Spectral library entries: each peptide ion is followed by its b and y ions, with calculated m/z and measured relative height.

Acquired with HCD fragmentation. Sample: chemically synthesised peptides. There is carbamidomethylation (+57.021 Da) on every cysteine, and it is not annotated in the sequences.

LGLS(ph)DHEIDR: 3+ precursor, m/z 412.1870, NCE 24
171.113  13 [b2]
175.119  13 [y1]
290.146  4 [y2]
335.169  8 [y5++]
352.144  2 [b6++]
392.683  8 [y6++]
403.230  12 [y3]
476.182  11 [y7++]
532.273  16 [y4]
532.724  4 [y8++]
561.235  100 [y9++]
669.331  8 [y5]
784.358  6 [y6]
951.357  2 [y7]

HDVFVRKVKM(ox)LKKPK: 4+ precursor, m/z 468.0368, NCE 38
147.113  36 [y1]
244.166  100 [y2]
253.093  98 [b2]
307.223  4 [y5++]
352.162  26 [b3]
370.557  27 [b9+++]
372.261  24 [y3]
377.703  7 [b6++]
380.741  6 [y6++]
419.569  5 [b10+++]
441.751  15 [b7++]
457.264  5 [b11+++]
491.285  14 [b8++]
499.230  16 [b4]
499.962  6 [b12+++]
506.662  6 [y12+++]
539.685  7 [y13+++]
542.661  13 [b13+++]
555.333  20 [b9++]
578.027  5 [y14+++]
598.298  6 [b5]
613.440  11 [y5]
749.440  4 [b12++]
759.489  6 [y12++]
760.475  5 [y6]
882.494  3 [b7]
981.563  4 [b8]
1109.658  3 [b9]

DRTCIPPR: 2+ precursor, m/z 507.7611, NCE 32
175.119  17 [y1]
272.135  5 [b2]
272.172  4 [y2]
369.224  26 [y3]
372.179  2 [b6++]
450.248  100 [y7++]
482.309  6 [y4]
533.214  7 [b4]
642.339  8 [y5]
646.298  23 [b5]
743.387  18 [y6]
840.403  4 [b7]

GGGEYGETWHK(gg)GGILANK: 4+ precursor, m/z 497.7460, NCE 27
115.050  45 [b2]
147.113  13 [y1]
172.072  17 [b3]
223.142  6 [y4++]
261.156  24 [y2]
301.114  15 [b4]
332.193  28 [y3]
445.277  35 [y4]
446.914  10 [y11+++]
457.775  12 [y8++]
489.928  5 [y12+++]
508.935  28 [y13+++]
526.304  19 [y9++]
563.290  91 [y14+++]
606.304  7 [y15+++]
615.382  8 [y6]
619.344  39 [y10++]
625.311  17 [y16+++]
644.318  8 [y17+++]
669.867  67 [y11++]
672.404  15 [y7]
734.389  31 [y12++]
762.900  100 [y13++]
844.431  56 [y14++]

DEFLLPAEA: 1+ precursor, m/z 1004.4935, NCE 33
219.098  8 [y2]
245.077  40 [b2]
290.135  7 [y3]
387.187  67 [y4]
392.145  100 [b3]
500.271  7 [y5]
505.229  21 [b4]
618.313  1 [b5]

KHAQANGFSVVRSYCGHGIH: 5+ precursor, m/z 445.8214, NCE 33
156.077  100 [y1]
169.103  8 [b3++]
232.124  7 [y4++]
233.132  4 [b4++]
260.635  4 [y5++]
266.161  7 [b2]
268.651  2 [b5++]
269.161  7 [y2]
325.672  2 [b6++]
326.182  15 [y3]
337.198  9 [b3]
340.650  2 [y6++]
354.183  1 [b7++]
395.858  6 [y10+++]
428.880  8 [y11+++]
457.891  29 [y12+++]
463.241  5 [y4]
465.257  4 [b4]
506.914  2 [y13+++]
520.263  8 [y5]
536.294  5 [b5]
543.749  6 [y9++]
593.283  22 [y10++]
642.817  11 [y11++]
680.293  2 [y6]
686.333  29 [y12++]
707.358  2 [b7]
759.867  2 [y13++]
788.378  2 [y14++]

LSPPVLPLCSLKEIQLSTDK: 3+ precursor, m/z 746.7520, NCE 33
147.113  17 [y1]
201.123  12 [b2]
262.140  12 [y2]
363.187  12 [y3]
450.219  20 [y4]
531.295  10 [y9++]
563.304  15 [y5]
691.362  15 [y6]
711.369  12 [y12++]
767.911  5 [y13++]
804.446  20 [y7]
816.437  100 [y14++]
872.979  55 [y15++]
922.514  17 [y16++]
933.489  33 [y8]
971.040  62 [y17++]
977.549  15 [b9]
1019.566  22 [y18++]
1061.584  17 [y9]
1174.668  5 [y10]
1261.700  8 [y11]
1421.730  2 [y12]
1631.867  10 [y14]

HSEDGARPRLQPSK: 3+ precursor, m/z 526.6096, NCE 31
147.113  4 [y1]
225.098  13 [b2]
331.198  4 [y3]
354.141  1 [b3]
377.167  4 [b7++]
469.168  16 [b4]
503.744  2 [b9++]
555.331  53 [y10++]
560.286  2 [b10++]
612.844  8 [y11++]
624.316  4 [b11++]
677.365  26 [y12++]
716.358  6 [b13++]
720.881  100 [y13++]
825.494  4 [y7]

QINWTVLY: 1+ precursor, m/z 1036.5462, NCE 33
242.150  43 [b2]
295.165  11 [y2]
356.193  100 [b3]
542.272  30 [b4]
643.320  26 [b5]
742.388  10 [b6]

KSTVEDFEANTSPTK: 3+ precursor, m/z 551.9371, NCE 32
147.113  13 [y1]
216.134  4 [b2]
248.160  8 [y2]
317.182  2 [b3]
345.213  67 [y3]
416.250  14 [b4]
432.245  33 [y4]
533.293  33 [y5]
545.293  18 [b5]
647.336  72 [y6]
660.320  100 [b6]
718.373  77 [y7]
807.388  53 [b7]
847.416  20 [y8]
936.431  46 [b8]
1007.468  11 [b9]

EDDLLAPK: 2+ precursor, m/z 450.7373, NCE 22
147.113  6 [y1]
244.166  62 [y2]
245.077  4 [b2]
271.189  1 [y5++]
315.203  100 [y3]
328.703  2 [y6++]
360.104  3 [b3]
428.287  46 [y4]
473.188  2 [b4]
541.371  10 [y5]
586.272  2 [b5]
656.398  17 [y6]
771.425  5 [y7]

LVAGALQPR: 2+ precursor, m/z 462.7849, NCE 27
213.160  27 [b2]
272.172  5 [y2]
284.197  3 [b3]
356.709  2 [y7++]
400.230  4 [y3]
406.243  1 [y8++]
513.314  8 [y4]
584.352  4 [y5]
641.373  23 [y6]
712.410  100 [y7]
811.478  5 [y8]